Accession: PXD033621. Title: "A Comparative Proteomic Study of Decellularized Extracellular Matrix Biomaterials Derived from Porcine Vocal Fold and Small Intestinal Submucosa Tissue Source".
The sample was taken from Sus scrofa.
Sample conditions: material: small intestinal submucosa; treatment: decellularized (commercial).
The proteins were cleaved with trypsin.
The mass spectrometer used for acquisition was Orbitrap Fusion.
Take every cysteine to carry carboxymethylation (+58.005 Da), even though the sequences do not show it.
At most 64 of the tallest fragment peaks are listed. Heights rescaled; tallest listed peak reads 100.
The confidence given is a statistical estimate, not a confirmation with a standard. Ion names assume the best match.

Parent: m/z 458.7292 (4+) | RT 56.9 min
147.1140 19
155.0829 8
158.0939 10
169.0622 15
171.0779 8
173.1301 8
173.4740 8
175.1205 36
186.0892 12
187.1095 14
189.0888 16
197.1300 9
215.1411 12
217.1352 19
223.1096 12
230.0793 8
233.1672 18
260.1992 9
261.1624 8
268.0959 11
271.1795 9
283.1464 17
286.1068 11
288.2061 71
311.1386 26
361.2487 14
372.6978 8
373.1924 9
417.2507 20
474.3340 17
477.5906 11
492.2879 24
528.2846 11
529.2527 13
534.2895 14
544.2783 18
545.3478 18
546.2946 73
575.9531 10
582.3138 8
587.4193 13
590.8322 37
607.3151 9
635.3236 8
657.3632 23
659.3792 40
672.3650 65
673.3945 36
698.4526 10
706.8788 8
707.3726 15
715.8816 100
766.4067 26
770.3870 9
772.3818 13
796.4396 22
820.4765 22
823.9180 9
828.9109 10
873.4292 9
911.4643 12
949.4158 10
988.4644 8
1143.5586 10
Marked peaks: a(2) = 158.0939; b(2)-NH3 = 169.0622; internal TS-H2O = 171.0779; y(1) = 175.1205; b(2) = 186.0892; internal TS = 189.0888; internal ND = 230.0793; y(2)-NH3 = 271.1795; y(2) = 288.2061; y(3) = 417.2507; y(11)+++ = 477.5906; y(4)-H2O = 528.2846; y(8)++ = 534.2895; y(4) = 546.2946; y(9)-NH3++ = 582.3138; y(9)++ = 590.8322; y(5) = 659.3792; y(10)++ = 672.3650; y(11)-H2O++ = 706.8788; y(11)-NH3++ = 707.3726; y(11)++ = 715.8816; y(12)++ = 766.4067; y(6) = 796.4396; y(13)++ = 823.9180; y(7) = 911.4643
Proposed peptide: ANDTSYIRDHIEEIR, confident
Elemental formula: C77H122N24O28
Precursor mass error: +0.9 ppm
Share of listed intensity explained: 55%
Cleavages seen: 13 of 14
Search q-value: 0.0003
From protein: Mimecan (OGN, A0A8D0X3E2)
Observed mass: 1830.888 Da
Residues whose order the peaks leave open: A1-N2